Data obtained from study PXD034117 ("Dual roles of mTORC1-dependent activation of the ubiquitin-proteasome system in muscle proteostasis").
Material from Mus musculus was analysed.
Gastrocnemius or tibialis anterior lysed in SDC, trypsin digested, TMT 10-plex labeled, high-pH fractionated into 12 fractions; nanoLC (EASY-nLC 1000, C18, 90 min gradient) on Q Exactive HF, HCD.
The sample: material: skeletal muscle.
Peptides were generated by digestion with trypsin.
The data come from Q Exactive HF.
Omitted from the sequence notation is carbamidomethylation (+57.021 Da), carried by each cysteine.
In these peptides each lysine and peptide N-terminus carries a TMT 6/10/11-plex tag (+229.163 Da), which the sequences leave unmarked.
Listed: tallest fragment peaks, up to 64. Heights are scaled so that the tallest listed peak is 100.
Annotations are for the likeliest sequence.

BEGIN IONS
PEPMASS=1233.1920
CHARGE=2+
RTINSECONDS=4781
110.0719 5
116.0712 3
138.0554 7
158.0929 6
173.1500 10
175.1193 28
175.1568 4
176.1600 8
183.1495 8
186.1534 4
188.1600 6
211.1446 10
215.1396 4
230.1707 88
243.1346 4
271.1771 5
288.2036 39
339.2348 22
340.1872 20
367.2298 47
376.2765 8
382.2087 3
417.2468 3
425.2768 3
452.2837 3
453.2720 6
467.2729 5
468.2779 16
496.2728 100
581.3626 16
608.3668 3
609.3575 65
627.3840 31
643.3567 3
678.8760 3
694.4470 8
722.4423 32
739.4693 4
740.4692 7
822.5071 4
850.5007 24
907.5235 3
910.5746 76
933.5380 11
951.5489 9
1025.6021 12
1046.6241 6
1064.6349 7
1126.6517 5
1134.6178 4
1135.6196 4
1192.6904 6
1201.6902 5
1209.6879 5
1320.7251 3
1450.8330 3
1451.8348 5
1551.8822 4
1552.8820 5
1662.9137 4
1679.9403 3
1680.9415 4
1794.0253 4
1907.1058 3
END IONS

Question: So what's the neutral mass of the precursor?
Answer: 2464.369 Da; that is (m/z − 1.00728) times 2.

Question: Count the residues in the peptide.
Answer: Peptide length = 19 residues.

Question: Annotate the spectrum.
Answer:
175.1193	y_1
288.2036	y_2
417.2468	y_3
627.3840	y_5
740.4692	y_6
910.5746	y_8
1025.6021	y_9
1126.6517	y_10
367.2298	b_1
496.2728	b_2
609.3575	b_3
722.4423	b_4
850.5007	b_5
951.5489	b_6
1064.6349	b_7
1192.6904	b_8
158.0929	y_1-NH3
271.1771	y_2-NH3
1209.6879	y_11-CH4SO
1450.8330	y_13-CH4SO
1551.8822	y_14-CH4SO
1679.9403	y_15-CH4SO
933.5380	b_6-H2O
1046.6241	b_7-H2O
339.2348	a_1
468.2779	a_2
581.3626	a_3
694.4470	a_4
822.5071	a_5
183.1495	internal IP-CO
211.1446	internal IP
215.1396	internal TL
243.1346	internal EI
340.1872	internal PLE
453.2720	internal IPLE
110.0719	imm H
230.1707	tag ion
1451.8348	y_13-CH4SO isotope
1552.8820	y_14-CH4SO isotope
1680.9415	y_15-CH4SO isotope

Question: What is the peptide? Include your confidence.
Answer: HEIIQTLQM(+15.99)TDGLIPLEIR
Confidence: very high

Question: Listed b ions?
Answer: b1, b2, b3, b4, b5, b6, b7 and b8.

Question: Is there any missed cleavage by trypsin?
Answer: No site was missed.

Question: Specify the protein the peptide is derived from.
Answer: Selenium-binding protein 2 (Selenbp2, Q63836), residues 236 to 254 (other genes whose proteins hold it: 1).